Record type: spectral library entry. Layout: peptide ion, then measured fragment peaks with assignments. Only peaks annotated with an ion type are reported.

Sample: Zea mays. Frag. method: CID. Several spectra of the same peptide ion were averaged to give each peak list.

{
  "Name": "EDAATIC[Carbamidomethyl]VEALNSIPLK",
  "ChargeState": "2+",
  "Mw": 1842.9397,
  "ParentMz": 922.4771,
  "peakList": [[316.1068, 0.19, "b3+"], [357.2427, 1.00, "y3+"], [359.1469, 0.10, "a4+"], [387.1468, 0.26, "b4+"], [470.1818, 0.54, "b5-H2O+"], [470.3263, 0.18, "y4+"], [471.1792, 0.22, "b5-H2O+ isotope"], [488.1900, 0.49, "b5+"], [557.3556, 0.14, "y5+"], [583.2646, 0.81, "b6-H2O+"], [601.2739, 0.46, "b6+"], [671.3994, 0.36, "y6+"], [743.2926, 0.14, "b7-H2O+"], [761.3055, 0.18, "b7+"], [784.4782, 0.27, "y7+"], [842.3590, 0.19, "b8-H2O+"], [855.5167, 0.39, "y8+"], [860.3721, 0.20, "b8+"], [913.4642, 0.26, "precursor-H2O++"], [984.5589, 0.62, "y9+"], [989.4132, 0.15, "b9+"], [1083.6255, 0.42, "y10+"], [1243.6567, 0.75, "y11+"], [1457.7894, 0.13, "y13+"]]
}
Estimated confidence: 99%

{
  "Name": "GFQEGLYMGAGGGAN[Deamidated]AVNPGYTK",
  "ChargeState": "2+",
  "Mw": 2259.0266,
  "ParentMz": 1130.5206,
  "peakList": [[462.1923, 0.07, "b4+"], [519.2137, 0.09, "b5+"], [565.2896, 1.00, "y5+"], [604.3017, 0.10, "a6+"], [632.2935, 0.38, "b6+"], [679.3310, 0.61, "y6+"], [778.4024, 0.13, "y7+"], [795.3558, 0.36, "b7+"], [849.4322, 0.09, "y8+"], [926.3949, 0.29, "b8+"], [983.4159, 0.08, "b9+"], [1028.4662, 0.11, "y21++"], [1054.4541, 0.19, "b10+"], [1092.5317, 0.09, "y11+"], [1121.5056, 0.13, "precursor-H2O++"], [1122.0035, 0.23, "precursor-NH3++"], [1149.5552, 0.13, "y12+"], [1206.5684, 0.18, "y13+"], [1334.6284, 0.14, "y15+"], [1335.6353, 0.14, "y15+ isotope"]]
}
Estimated confidence: 99%

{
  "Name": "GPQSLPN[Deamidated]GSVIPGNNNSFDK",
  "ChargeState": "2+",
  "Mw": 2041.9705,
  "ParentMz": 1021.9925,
  "peakList": [[226.1129, 0.10, "int PQ"], [262.1336, 0.09, "y2+"], [370.1739, 0.11, "b4+"], [455.2531, 0.41, "a5+"], [465.2389, 0.36, "b5-H2O+"], [466.2217, 0.08, "b5-NH3+"], [483.2440, 1.00, "b5+"], [496.2313, 0.19, "y4+"], [610.2853, 0.08, "y5+"], [695.3165, 0.07, "b7+"], [724.3234, 0.09, "y6+"], [780.8523, 0.26, "y15++"], [838.3425, 0.07, "y7+"], [938.4323, 0.07, "b10+"], [992.4234, 0.68, "y9+"], [1012.9735, 0.14, "precursor-H2O++"], [1033.5410, 0.11, "b11-H2O+"], [1034.5256, 0.11, "b11-NH3+"], [1051.5228, 0.37, "b11+"], [1105.5170, 0.11, "y10+"], [1560.7272, 0.10, "y15+"], [1561.7189, 0.16, "y15+ isotope"]]
}
Estimated confidence: 98%

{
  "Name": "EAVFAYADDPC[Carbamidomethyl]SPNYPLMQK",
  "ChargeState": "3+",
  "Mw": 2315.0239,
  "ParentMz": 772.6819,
  "peakList": [[300.1504, 0.36, "b3+"], [406.1999, 0.28, "y3+"], [429.2073, 0.22, "b4-H2O+"], [465.1587, 0.19, "int YADD"], [490.2545, 0.17, "a5+"], [495.7587, 0.33, "y8++"], [500.2427, 0.23, "b5-H2O+"], [518.2519, 0.35, "b5+"], [539.2612, 0.32, "y9++"], [616.3397, 0.88, "y5+"], [667.8045, 0.55, "y11++"], [668.3155, 0.76, "y11++ isotope"], [681.3080, 0.41, "b6+"], [725.3188, 0.23, "y12++"], [752.3645, 0.32, "b7+"], [779.4028, 0.37, "y6+"], [867.3788, 0.26, "b8+"], [893.4450, 0.28, "y7+"], [899.8766, 0.22, "y15++"], [982.4019, 0.39, "b9+"], [990.4949, 1.00, "y8+"], [1060.5093, 0.17, "y9-NH3+"], [1077.5209, 0.22, "y9+"], [1078.5221, 0.29, "y9+ isotope"]]
}
Estimated confidence: 99%

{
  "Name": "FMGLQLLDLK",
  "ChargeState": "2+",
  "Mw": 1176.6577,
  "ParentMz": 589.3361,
  "peakList": [[251.1180, 0.25, "a2+"], [279.1099, 0.05, "b2+"], [299.1737, 0.04, "int GLQ"], [336.1314, 0.17, "b3+"], [357.2044, 0.08, "y3-H2O+"], [375.2215, 0.04, "y3+"], [412.2490, 0.12, "int GLQL"], [421.2185, 0.04, "a4+"], [449.2194, 0.03, "b4+"], [470.2498, 0.03, "int QLLD"], [488.3011, 0.20, "y4+"], [560.2452, 0.03, "b5-NH3+"], [601.3858, 0.27, "y5+"], [690.3699, 0.03, "b6+"], [711.4348, 0.10, "y6-H2O+"], [712.4210, 0.21, "y6-NH3+"], [729.4397, 0.37, "y6+"], [842.5259, 0.08, "y7+"], [843.5395, 0.06, "y7+ isotope"], [882.5186, 0.04, "y8-NH3+"], [899.5446, 1.00, "y8+"], [1030.5940, 0.12, "y9+"]]
}
Estimated confidence: 99%